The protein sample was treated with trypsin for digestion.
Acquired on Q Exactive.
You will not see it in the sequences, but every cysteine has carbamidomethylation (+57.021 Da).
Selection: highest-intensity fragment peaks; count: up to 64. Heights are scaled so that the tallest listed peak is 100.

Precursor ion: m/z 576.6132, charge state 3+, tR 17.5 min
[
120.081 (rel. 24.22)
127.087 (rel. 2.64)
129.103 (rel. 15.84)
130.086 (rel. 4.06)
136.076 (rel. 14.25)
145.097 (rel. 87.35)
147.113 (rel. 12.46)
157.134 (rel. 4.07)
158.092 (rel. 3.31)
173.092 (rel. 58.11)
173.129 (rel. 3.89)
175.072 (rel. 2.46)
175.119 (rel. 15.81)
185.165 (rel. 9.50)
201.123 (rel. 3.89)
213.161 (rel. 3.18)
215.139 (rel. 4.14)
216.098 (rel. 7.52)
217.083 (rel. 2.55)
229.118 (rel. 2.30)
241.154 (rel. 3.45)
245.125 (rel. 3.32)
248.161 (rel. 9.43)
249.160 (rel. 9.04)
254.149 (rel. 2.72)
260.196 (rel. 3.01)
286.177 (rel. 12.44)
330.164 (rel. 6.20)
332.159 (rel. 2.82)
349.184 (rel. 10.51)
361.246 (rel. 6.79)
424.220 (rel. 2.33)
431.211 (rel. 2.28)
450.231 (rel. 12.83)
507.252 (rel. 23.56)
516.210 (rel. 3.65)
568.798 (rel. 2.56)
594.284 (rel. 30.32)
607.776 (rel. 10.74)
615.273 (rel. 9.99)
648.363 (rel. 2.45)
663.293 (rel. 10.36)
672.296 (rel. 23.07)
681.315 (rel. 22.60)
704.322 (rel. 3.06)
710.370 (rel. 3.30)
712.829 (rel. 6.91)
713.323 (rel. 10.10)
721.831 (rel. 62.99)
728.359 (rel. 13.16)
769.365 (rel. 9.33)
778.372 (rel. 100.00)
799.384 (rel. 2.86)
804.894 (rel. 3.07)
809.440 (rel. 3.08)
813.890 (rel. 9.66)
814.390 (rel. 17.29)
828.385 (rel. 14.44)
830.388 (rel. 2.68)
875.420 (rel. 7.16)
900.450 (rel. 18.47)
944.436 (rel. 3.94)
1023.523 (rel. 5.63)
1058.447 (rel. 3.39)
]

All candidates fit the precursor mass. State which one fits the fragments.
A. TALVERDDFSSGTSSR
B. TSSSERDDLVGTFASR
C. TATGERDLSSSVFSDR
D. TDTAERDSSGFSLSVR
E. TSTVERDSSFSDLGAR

TALVERDDFSSGTSSR (A).

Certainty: near certain, 99%
What each peak is:
175.119,y1
349.184,y3
450.231,y4
507.252,y5
594.284,y6
681.315,y7
828.385,y8
1058.447,y10
607.776,y11^2
672.296,y12^2
721.831,y13^2
778.372,y14^2
813.890,y15^2
173.092,b2
286.177,b3
900.450,b8
158.092,y1-NH3
245.125,y2-NH3
332.159,y3-NH3
712.829,y13-H2O^2
713.323,y13-NH3^2
769.365,y14-H2O^2
145.097,a2
175.072,int SS
185.165,int LV-CO
201.123,int VE-CO
213.161,int LV
229.118,int VE
516.210,int ERDD
120.081,imm F
814.390,y15^2 13C